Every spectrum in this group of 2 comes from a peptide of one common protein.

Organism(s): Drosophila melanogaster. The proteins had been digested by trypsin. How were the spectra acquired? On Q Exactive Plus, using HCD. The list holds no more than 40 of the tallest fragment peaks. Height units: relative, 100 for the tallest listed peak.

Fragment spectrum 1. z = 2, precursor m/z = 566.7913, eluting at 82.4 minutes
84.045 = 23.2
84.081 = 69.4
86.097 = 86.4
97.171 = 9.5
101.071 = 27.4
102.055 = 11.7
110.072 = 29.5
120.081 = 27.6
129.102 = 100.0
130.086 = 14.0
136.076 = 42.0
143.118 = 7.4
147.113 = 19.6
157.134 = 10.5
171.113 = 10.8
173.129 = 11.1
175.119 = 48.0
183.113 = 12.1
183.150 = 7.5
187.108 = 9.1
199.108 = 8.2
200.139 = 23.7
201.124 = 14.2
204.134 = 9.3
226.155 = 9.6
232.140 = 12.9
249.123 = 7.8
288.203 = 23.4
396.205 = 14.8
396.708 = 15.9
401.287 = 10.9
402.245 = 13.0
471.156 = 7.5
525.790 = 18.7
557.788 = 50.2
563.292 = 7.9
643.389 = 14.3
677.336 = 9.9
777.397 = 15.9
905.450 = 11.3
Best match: QVQDM[Oxidation]LGIGR
Confidence: firm
Fragment assignments: {"Q-NH3 immonium": 84.05, "L/I immonium": 86.10, "a1": 101.07, "y1": 175.12, "a2": 200.14, "y2": 232.14, "y4": 402.25, "p-H2O^2": 557.79, "y7": 777.40, "y8": 905.45}

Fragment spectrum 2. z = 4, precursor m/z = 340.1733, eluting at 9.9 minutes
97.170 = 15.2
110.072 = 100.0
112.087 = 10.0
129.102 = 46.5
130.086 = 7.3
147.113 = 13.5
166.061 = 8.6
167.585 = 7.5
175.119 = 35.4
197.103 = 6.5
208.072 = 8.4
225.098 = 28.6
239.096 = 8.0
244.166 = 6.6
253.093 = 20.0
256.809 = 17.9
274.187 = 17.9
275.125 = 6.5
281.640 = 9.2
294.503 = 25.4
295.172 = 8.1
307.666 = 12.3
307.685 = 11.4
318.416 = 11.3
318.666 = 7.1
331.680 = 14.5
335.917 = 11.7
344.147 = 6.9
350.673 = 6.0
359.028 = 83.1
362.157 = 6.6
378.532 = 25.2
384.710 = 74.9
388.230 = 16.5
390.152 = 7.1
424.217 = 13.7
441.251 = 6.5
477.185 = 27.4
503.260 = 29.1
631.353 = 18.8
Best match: SHHDIHKDNVR
Confidence: firm
Fragment assignments: {"H immonium": 110.07, "R-NH3 immonium": 112.09, "y1": 175.12, "a2": 197.10, "b2": 225.10, "b4^2": 239.10, "internal-HD": 253.09, "y6^3": 256.81, "y2": 274.19, "internal-HH": 275.13, "y7^3": 294.50, "y5-NH3^2": 307.67, "y10^4": 318.42, "y10^4 M+1": 318.67, "p-NH3^4": 335.92, "b3-H2O": 344.15, "b3": 362.16, "y9^3": 378.53, "y6^2": 384.71, "y3": 388.23, "internal-HHD": 390.15, "y10^3": 424.22, "y7^2": 441.25, "b4": 477.19, "y4": 503.26, "y5": 631.35}

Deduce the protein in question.
Protein transport protein SEC23 (Sec23, A0A0B4K5Z8).

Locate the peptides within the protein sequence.
QVQDMLGIGR (199-208), SHHDIHKDNVR (320-330).

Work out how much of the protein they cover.
Coverage: 21 of 781 residues, 3%.